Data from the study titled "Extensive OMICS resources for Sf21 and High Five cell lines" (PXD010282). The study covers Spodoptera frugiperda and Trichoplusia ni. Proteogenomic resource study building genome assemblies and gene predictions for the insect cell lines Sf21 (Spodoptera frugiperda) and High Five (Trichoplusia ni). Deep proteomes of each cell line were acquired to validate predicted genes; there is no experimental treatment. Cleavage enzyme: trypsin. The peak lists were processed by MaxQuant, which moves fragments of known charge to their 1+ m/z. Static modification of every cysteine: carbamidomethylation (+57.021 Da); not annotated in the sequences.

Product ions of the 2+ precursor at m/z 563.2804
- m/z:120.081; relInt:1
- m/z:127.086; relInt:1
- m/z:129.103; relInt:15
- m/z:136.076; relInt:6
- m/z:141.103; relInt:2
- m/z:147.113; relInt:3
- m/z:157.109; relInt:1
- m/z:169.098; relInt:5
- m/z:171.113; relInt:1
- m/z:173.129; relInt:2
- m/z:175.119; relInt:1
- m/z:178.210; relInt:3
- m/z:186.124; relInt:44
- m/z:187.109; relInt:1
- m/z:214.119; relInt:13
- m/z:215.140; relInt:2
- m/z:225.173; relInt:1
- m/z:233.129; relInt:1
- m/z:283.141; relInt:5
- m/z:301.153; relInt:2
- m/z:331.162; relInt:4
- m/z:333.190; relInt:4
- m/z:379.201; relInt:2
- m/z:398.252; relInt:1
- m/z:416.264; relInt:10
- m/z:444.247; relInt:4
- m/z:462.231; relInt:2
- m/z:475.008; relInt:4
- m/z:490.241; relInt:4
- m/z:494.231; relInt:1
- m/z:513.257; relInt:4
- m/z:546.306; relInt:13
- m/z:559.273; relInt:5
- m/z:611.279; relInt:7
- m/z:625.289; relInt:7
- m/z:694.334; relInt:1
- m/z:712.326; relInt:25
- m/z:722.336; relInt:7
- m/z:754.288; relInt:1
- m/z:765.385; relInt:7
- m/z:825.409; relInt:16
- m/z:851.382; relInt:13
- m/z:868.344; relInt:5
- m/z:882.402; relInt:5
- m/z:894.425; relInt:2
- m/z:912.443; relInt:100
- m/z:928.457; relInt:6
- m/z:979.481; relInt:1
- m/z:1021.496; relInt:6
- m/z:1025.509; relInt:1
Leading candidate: NVSLSYEGTR (very strong)
Mods: none
Error: +0.0 ppm
Intensity explained: 61%
Order not shown by the fragments: N1-V2, G8-T9
Fragment ions: 136.08: imm. Y; 157.11: y1-H2O; 169.10: VS-H2O internal; 175.12: y1; 186.12: a2; 187.11: VS internal; 214.12: b2; 283.14: b3-H2O; 301.15: b3; 333.19: y3; 462.23: y4; 625.29: y5; 712.33: y6; 825.41: y7; 894.43: y8-H2O; 912.44: y8